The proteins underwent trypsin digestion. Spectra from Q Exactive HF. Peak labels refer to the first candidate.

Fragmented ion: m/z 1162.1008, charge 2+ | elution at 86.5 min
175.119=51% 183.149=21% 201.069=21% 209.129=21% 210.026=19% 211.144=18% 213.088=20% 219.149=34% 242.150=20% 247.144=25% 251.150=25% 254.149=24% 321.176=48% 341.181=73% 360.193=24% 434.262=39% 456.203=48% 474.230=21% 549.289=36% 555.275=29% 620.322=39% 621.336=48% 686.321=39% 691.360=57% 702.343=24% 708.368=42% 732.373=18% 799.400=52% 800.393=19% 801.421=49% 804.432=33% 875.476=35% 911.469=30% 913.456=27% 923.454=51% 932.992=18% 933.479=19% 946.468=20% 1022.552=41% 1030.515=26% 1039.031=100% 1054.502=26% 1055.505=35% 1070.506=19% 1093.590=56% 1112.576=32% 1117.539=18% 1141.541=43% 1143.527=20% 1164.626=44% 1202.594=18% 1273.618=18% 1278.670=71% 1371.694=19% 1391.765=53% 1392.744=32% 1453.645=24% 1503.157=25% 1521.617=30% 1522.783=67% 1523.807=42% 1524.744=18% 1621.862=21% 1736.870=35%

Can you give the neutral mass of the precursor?
(m/z − 1.00728) × 2 = 2322.187 Da.

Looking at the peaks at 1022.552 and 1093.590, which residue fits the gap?
Difference 71.038, in line with alanine (A) (residue mass 71.037).

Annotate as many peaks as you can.
y3 at 321.176, y4 at 434.262, y5 at 549.289, y6 at 620.322, y7 at 691.360, y8 at 804.432, y9 at 875.476, y10 at 1022.552, y11 at 1093.590, y12 at 1164.626, y13 at 1278.670, y14 at 1391.765, y15 at 1522.783, y16 at 1621.862, y17 at 1736.870, y18^2 at 932.992, y20^2 at 1039.031, y21^2 at 1112.576, b2 at 247.144, b6 at 702.343, b7 at 801.421, y20-NH3^2 at 1030.515, a2 at 219.149, int(PD) at 213.088, int(PDK) at 341.181, int(PDKDV) at 555.275, int(PDKDVM) at 686.321

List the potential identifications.
#1 VFPDKDVMLNAAFALAADISSK (confidence 99%)

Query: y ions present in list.
y3, y4, y5, y6, y7, y8, y9, y10, y11, y12, y13, y14, y15, y16, y17, y18, y20 and y21.

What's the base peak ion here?
The m/z 1039.031 peak is y20^2, meaning the last 20 residues (PDKDVMLNAAFALAADISSK), charge 2+.